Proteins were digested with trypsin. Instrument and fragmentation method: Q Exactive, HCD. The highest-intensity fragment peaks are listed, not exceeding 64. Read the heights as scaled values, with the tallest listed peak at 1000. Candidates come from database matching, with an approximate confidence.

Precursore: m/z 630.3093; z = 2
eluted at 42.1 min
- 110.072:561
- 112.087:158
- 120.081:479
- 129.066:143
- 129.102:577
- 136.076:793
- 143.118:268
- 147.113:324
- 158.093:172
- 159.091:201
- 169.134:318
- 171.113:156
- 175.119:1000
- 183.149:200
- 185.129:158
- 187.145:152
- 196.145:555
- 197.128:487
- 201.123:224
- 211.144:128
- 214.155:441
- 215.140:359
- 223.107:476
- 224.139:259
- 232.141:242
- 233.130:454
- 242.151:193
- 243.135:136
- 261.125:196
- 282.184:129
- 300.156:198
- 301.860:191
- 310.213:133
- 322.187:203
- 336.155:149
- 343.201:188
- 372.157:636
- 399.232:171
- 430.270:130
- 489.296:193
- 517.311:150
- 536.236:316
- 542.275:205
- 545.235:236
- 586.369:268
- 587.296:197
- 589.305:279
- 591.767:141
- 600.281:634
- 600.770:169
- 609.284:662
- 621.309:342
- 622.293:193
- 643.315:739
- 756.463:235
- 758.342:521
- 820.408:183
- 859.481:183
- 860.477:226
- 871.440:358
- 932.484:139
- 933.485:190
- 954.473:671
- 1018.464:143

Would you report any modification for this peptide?
Yes. On the peptide: oxidation on M3.

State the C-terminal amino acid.
Arginine, R.

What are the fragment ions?
| m/z | ion |
|---|---|
| 175.119 | y1 |
| 232.141 | y2 |
| 542.275 | y4 |
| 643.315 | y5 |
| 758.342 | y6 |
| 871.440 | y7 |
| 1018.464 | y8 |
| 242.151 | b2 |
| 158.093 | y1-NH3 |
| 954.473 | y8-CH4SO |
| 224.139 | b2-H2O |
| 372.157 | b3-NH3 |
| 600.281 | b5-NH3 |
| 214.155 | a2 |
| 621.309 | precursor-H2O++ |
| 112.087 | imm(R-NH3) |
| 120.081 | imm(F) |
| 136.076 | imm(Y) |

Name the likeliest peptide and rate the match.
QIM(ox)LDTFYGR
Estimated confidence: 99%

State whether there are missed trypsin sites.
No missed cleavages.

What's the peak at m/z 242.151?
You are looking at b2 at m/z 242.151, which corresponds to the first 2 residues (QI), charge 1+.

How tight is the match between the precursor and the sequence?
A theoretical m/z of 630.3081 puts the error at +1.9 ppm.

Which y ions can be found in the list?
y1, y2, y4, y5, y6, y7 and y8.